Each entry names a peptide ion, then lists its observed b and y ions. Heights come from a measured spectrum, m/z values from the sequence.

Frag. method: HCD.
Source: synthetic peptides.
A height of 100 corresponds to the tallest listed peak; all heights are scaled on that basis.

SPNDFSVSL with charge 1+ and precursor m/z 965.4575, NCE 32
878.43; 2 <y8> / 834.36; 2 <b8> /
747.33; 6 <b7> / 648.26; 18 <b6> /
561.23; 33 <b5> / 552.30; 1 <y5> /
414.16; 100 <b4> / 318.20; 1 <y3> /
299.14; 9 <b3> / 219.13; 7 <y2> /
185.09; 17 <b2> / 132.10; 1 <y1>

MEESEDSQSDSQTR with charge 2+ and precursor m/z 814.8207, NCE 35
1497.59; 7 <y13> / 1368.55; 44 <y12> /
1239.51; 68 <y11> / 1152.48; 32 <y10> /
1023.43; 75 <y9> / 908.41; 72 <y8> /
821.37; 33 <y7> / 721.23; 6 <b6> /
693.32; 67 <y6> / 606.28; 27 <y5> /
491.26; 56 <y4> / 477.16; 9 <b4> /
404.23; 8 <y3> / 390.13; 37 <b3> /
276.17; 18 <y2> / 261.09; 100 <b2> /
175.12; 14 <y1>

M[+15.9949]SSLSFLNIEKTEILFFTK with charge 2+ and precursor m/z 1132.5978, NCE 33
1482.82; 74 <y12> / 1368.78; 33 <y11> /
1255.69; 65 <y10> / 1126.65; 71 <y9> /
998.56; 43 <y8> / 915.51; 34 <y15++> /
655.38; 75 <y5> / 542.30; 81 <y4> /
395.23; 90 <y3> / 322.11; 46 <b3> /
248.16; 74 <y2> / 235.07; 100 <b2> /
147.11; 32 <y1>

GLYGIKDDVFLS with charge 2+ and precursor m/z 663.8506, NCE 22
1221.65; 2 <b11> / 1156.59; 3 <y10> /
1108.57; 100 <b10> / 993.53; 5 <y9> /
961.50; 36 <b9> / 936.50; 1 <y8> /
862.43; 2 <b8> / 823.42; 5 <y7> /
747.40; 1 <b7> / 695.32; 1 <y6> /
635.34; 1 <y11++> / 632.38; 1 <b6> /
611.33; 22 <b11++> / 578.80; 5 <y10++> /
554.79; 32 <b10++> / 504.28; 7 <b5> /
481.25; 5 <b9++> / 465.27; 1 <y4> /
431.72; 1 <b8++> / 391.20; 3 <b4> /
366.20; 8 <y3> / 334.18; 3 <b3> /
219.13; 40 <y2> / 171.11; 2 <b2> /
106.05; 1 <y1>

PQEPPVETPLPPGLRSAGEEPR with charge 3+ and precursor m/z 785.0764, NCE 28
1128.58; 2 <y21++> / 1088.56; 1 <b10> /
1064.56; 30 <y20++> / 1041.53; 5 <b20++> /
1000.03; 100 <y19++> / 951.51; 23 <y18++> /
902.98; 3 <y17++> / 878.43; 2 <b8> /
853.45; 14 <y16++> / 788.93; 23 <y15++> /
777.38; 5 <b7> / 738.40; 21 <y14++> /
648.34; 4 <b6> / 633.33; 9 <y12++> /
587.28; 1 <y5> / 584.81; 1 <y11++> /
549.27; 1 <b5> / 452.21; 7 <b4> /
401.21; 3 <y3> / 355.16; 62 <b3> /
272.17; 24 <y2> / 226.12; 40 <b2> /
175.12; 1 <y1>

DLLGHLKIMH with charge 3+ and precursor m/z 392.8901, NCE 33
835.46; 2 <y7> / 778.44; 1 <y6> /
641.38; 17 <y5> / 528.30; 15 <y4> /
474.78; 34 <y8++> / 418.23; 40 <y7++> /
400.20; 7 <y3> / 389.72; 32 <y6++> /
321.19; 1 <y5++> / 287.12; 20 <y2> /
264.65; 1 <y4++> / 229.12; 14 <b2> /
156.08; 100 <y1>

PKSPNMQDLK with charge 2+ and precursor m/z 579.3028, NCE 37
1060.55; 19 <y9> / 932.45; 99 <y8> /
898.41; 13 <b8> / 845.42; 95 <y7> /
748.37; 24 <y6> / 634.32; 26 <y5> /
530.78; 9 <y9++> / 503.28; 19 <y4> /
449.71; 9 <b8++> / 423.21; 11 <y7++> /
375.22; 16 <y3> / 313.19; 38 <b3> /
260.20; 48 <y2> / 226.15; 100 <b2> /
147.11; 64 <y1>

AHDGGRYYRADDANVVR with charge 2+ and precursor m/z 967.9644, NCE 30
1377.59; 12 <b12> / 1341.65; 2 <y11> /
1262.57; 25 <b11> / 1147.54; 2 <b10> /
932.45; 2 <y16++> / 880.91; 22 <b16++> /
863.92; 6 <y15++> / 859.43; 6 <y8> /
831.37; 3 <b15++> / 806.40; 94 <y14++> /
788.39; 6 <y7> / 781.84; 2 <b14++> /
777.89; 2 <y13++> / 757.34; 1 <b7> /
749.38; 3 <y12++> / 689.30; 8 <b12++> /
673.36; 100 <y6> / 631.79; 6 <b11++> /
594.27; 5 <b6> / 558.34; 92 <y5> /
487.30; 1 <y4> / 373.26; 4 <y3> /
324.13; 2 <b3> / 274.19; 3 <y2> /
209.10; 4 <b2> / 175.12; 25 <y1>

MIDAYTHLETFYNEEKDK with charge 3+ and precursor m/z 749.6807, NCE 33
1552.73; 9 <y12> / 1415.67; 31 <y11> /
1302.58; 45 <y10> / 1175.54; 6 <b10> /
1173.54; 32 <y9> / 1074.49; 3 <b9> /
1058.50; 34 <y17++> / 1001.96; 100 <y16++> /
993.45; 26 <b16++> / 945.45; 12 <b8> /
944.44; 23 <y15++> / 929.40; 9 <b15++> /
925.43; 35 <y7> / 908.92; 18 <y14++> /
832.37; 2 <b7> / 827.39; 30 <y13++> /
776.87; 48 <y12++> / 762.36; 29 <y6> /
648.32; 11 <y5> / 519.28; 20 <y4> /
473.23; 3 <b8++> / 463.22; 3 <y7++> /
431.20; 2 <b4> / 390.23; 22 <y3> /
360.16; 24 <b3> / 262.14; 23 <y2> /
245.13; 32 <b2> / 147.11; 10 <y1>